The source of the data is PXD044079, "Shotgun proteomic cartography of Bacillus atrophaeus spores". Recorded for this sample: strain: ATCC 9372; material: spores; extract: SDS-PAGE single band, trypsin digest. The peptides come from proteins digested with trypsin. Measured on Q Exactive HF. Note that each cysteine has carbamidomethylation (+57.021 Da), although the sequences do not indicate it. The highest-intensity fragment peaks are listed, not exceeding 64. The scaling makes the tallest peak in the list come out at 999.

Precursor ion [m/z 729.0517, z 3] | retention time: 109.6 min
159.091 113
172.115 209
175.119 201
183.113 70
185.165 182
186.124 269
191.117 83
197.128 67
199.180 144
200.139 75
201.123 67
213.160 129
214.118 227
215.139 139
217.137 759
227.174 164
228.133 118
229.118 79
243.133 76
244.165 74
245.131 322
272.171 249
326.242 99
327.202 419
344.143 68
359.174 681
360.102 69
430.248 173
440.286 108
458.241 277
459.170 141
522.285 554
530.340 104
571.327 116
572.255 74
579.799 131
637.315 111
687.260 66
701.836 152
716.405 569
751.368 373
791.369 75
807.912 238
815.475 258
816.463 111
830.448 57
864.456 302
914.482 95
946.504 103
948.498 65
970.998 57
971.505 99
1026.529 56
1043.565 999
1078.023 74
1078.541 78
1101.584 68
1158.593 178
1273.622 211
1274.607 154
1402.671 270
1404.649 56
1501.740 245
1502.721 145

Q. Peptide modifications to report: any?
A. No, there is none to report.

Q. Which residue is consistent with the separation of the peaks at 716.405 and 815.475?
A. Subtraction gives 99.070, which matches the residue mass of valine (V) (99.068).

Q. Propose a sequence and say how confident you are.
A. MINVLIVEDDPMVGELNKR
Estimated confidence: 0.99
Alternatives: -

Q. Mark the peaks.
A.
* 175.119 = y1
* 185.165 = internal-VL-CO
* 186.124 = internal-NV-CO
* 199.180 = internal-LI-CO
* 200.139 = internal-IN-CO
* 201.123 = internal-VE-CO
* 213.160 = internal-VL
* 214.118 = internal-NV
* 215.139 = internal-EL-CO
* 217.137 = a2
* 227.174 = internal-LI
* 228.133 = internal-IN
* 229.118 = internal-VE
* 243.133 = internal-EL
* 245.131 = b2
* 326.242 = internal-VLI
* 327.202 = internal-INV
* 344.143 = internal-VED
* 359.174 = b3
* 360.102 = internal-EDD
* 430.248 = a4
* 440.286 = internal-INVL
* 458.241 = b4
* 459.170 = internal-VEDD
* 522.285 = y9²⁺
* 530.340 = y4
* 571.327 = b5
* 579.799 = y10²⁺
* 637.315 = y11²⁺
* 701.836 = y12²⁺
* 716.405 = y6
* 751.368 = y13²⁺
* 807.912 = y14²⁺
* 815.475 = y7
* 864.456 = y15²⁺
* 946.504 = y8
* 970.998 = y17²⁺
* 971.505 = y17²⁺+i
* 1026.529 = y9-NH3
* 1043.565 = y9
* 1158.593 = y10
* 1273.622 = y11
* 1402.671 = y12
* 1501.740 = y13

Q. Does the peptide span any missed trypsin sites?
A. 1, after K18.